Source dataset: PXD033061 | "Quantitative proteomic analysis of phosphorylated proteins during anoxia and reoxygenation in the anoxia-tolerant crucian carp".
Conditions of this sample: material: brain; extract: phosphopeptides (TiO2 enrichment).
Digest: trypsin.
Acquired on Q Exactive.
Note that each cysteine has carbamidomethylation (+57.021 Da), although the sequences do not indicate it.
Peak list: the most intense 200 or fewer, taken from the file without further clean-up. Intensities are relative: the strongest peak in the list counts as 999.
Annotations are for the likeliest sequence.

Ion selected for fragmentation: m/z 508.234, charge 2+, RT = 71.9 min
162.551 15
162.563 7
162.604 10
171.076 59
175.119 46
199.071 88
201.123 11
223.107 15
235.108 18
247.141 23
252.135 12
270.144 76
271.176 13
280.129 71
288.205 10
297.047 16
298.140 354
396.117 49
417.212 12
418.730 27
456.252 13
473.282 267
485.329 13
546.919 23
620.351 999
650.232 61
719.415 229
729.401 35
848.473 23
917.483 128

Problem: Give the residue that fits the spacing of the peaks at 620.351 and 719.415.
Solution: The residue matching the gap of 99.064 is valine (V), residue mass 99.068.

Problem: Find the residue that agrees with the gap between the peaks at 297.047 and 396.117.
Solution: A difference of 99.070 is observed; it matches valine (V), residue mass 99.068.

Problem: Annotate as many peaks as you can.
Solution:
175.12	y1
288.21	y2
473.28	y4
620.35	y5
719.42	y6
297.05	b2
396.12	b3
271.18	y2-NH3
456.25	y4-NH3
199.07	b2-H3PO4
298.14	b3-H3PO4
247.14	int VF

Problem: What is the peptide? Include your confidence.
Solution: S(ph)EVFGQLR
Posterior probability: 99%
Other contenders: nothing close

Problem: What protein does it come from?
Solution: Glucose-6-phosphate 1-dehydrogenase (g6pd, A0A6P6J4P7, Carassius auratus), residues 29 to 36; it is shared, with other genes numbering 1.

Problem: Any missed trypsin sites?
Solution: None.

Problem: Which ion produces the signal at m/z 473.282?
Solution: m/z 473.282 = y4; the last 4 residues (GQLR), charge 1+.